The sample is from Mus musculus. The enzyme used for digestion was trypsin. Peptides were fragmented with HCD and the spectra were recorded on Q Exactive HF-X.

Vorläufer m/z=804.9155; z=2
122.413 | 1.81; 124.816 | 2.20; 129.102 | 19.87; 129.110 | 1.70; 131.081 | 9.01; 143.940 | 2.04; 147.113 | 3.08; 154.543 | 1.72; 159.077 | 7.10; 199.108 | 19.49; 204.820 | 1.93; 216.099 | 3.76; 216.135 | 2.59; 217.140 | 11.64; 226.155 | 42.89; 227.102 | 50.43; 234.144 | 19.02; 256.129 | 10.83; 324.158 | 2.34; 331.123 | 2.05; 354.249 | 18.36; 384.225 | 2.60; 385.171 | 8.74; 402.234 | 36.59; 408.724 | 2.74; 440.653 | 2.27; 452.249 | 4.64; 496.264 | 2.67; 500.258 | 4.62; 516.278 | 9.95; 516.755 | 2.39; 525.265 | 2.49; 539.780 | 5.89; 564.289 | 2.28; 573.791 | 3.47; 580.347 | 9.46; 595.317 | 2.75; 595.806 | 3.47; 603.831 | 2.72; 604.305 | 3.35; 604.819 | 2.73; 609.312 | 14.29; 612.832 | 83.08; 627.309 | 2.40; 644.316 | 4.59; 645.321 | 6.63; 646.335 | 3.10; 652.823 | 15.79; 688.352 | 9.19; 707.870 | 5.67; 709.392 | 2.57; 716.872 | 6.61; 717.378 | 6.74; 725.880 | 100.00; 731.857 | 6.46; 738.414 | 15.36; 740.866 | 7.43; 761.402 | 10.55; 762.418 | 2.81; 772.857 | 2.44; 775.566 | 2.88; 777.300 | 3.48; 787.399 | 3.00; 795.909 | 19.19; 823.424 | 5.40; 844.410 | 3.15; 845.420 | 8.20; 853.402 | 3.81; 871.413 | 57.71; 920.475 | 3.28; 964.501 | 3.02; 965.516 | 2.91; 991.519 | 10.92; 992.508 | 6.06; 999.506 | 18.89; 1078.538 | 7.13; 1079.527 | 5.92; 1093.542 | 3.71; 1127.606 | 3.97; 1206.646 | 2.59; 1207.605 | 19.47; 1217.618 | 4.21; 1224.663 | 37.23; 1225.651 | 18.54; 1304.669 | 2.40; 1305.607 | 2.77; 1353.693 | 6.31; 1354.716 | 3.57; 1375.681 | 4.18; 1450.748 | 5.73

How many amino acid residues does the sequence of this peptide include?
15 residues long.

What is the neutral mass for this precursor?
1607.816 Da, where the mass equals 2 times (m/z − 1.00728).

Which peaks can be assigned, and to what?
y1 +K at 147.113, y2 +S at 234.144, y4 +PA at 402.234, y5 +N at 516.278, y6 +E at 645.321, y8 +PE at 871.413, y9 +K at 999.506, y9(2+) at 500.258, y10 +K at 1127.606, y11 +P at 1224.663, y11(2+) at 612.832, y12 +E at 1353.693, y13 +P at 1450.748, y13(2+) at 725.880, y14(2+) +A at 761.402, b2 +SA at 159.077, b3 +P at 256.129, b4 +E at 385.171, b7 +PKK at 738.414, b9 +PE at 964.501, b10 +E at 1093.542, b11 +N at 1207.605, b11(2+) at 604.305, b12(2+) +P at 652.823, b13 +A at 1375.681, b13(2+) at 688.352, b14(2+) +S at 731.857, y1-H2O at 129.102, y2-H2O at 216.135, y4-H2O at 384.225, y6-H2O at 627.309, y8-H2O at 853.402, y11-H2O at 1206.646, y11-H2O(2+) at 603.831, y13-H2O(2+) at 716.872, y13-NH3(2+) at 717.378, b12-NH3(2+) at 644.316, a2 at 131.081, parent-H2O(2+) at 795.909, internal PE-CO at 199.108, internal PK at 226.155, internal PE at 227.102, internal PEP at 324.158, internal PKK at 354.249, internal PEPK at 452.249, internal PEPKK at 580.347, internal PKKPEE at 709.392

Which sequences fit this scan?
SAPEPKKPEENPASK (confident, 99%)